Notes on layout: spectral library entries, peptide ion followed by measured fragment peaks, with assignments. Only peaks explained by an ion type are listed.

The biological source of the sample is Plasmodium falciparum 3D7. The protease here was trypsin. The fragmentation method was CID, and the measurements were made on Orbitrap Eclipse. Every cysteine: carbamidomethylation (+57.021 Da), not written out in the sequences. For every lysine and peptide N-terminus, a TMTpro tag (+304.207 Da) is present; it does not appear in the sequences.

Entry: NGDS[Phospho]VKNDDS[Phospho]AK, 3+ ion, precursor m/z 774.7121
419.2588	222	b1
451.3206	621	y1
522.3579	560	y2
591.3062	999	b3
591.3790	532	y3-H3PO4
645.3425	211	b6²⁺
645.8429	256	b6²⁺ isotope
653.3750	165	b7-H3PO4²⁺
660.3289	303	b4-H3PO4
684.3927	248	y7-H3PO4²⁺
684.8943	308	y7-H3PO4²⁺ isotope
689.3564	597	y3
702.3660	202	b7²⁺
702.8699	251	b7²⁺ isotope
706.4058	656	y4-H3PO4
710.8888	408	b8-H3PO4²⁺
711.3887	595	b8-H3PO4²⁺ isotope
733.3826	282	y7²⁺
759.3962	417	b5-H3PO4
759.8788	643	b8²⁺
760.3824	968	b8²⁺ isotope
768.4009	167	b9-H3PO4²⁺
804.3839	282	y4
817.3965	580	b9²⁺
817.8982	923	b9²⁺ isotope
851.9000	193	b10-H3PO4²⁺
866.4151	217	y9²⁺
866.9172	410	y9²⁺ isotope
887.4201	175	b11-H3PO4²⁺
887.9196	331	b11-H3PO4²⁺ isotope
Conf.: 0.99

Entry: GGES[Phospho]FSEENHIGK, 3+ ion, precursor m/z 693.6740
379.7459	48	y4²⁺
436.7677	57	y5²⁺
451.3210	101	y1
492.7795	39	y6-NH3²⁺
508.3424	999	y2
548.3007	34	b3
617.3226	66	b4-H3PO4
621.4269	323	y3
680.8093	254	b10-H3PO4²⁺
681.3104	398	b10-H3PO4²⁺ isotope
682.8608	40	y9²⁺
683.3617	63	y9²⁺ isotope
729.7974	120	b10²⁺
730.2996	172	b10²⁺ isotope
737.3508	173	b11-H3PO4²⁺
758.4863	30	y4
764.3914	45	b5-H3PO4
766.3633	50	y10²⁺
786.3394	114	b11²⁺
786.8412	167	b11²⁺ isotope
980.4666	51	b7-H3PO4
1109.5096	60	b8-H3PO4
1223.5519	94	b9-H3PO4
1224.5533	111	b9-H3PO4 isotope
Conf.: 0.95
Other contenders: GGESFS[Phospho]EENHIGK, probability 0.05

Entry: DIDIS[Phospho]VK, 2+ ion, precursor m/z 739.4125
305.2144	50	intact tag
420.2419	439	b1
451.3208	679	y1
533.3263	150	b2
550.3894	254	y2
619.4107	235	y3-H3PO4
648.3533	999	b3
717.3868	84	y3
730.4059	79	parent-H2O²⁺
732.4950	617	y4-H3PO4
761.4381	237	b4
830.4641	360	y4
847.5217	222	y5-H3PO4
929.5283	451	b6-H3PO4
960.6066	386	y6-H3PO4
1058.5876	77	y6
Conf.: 0.99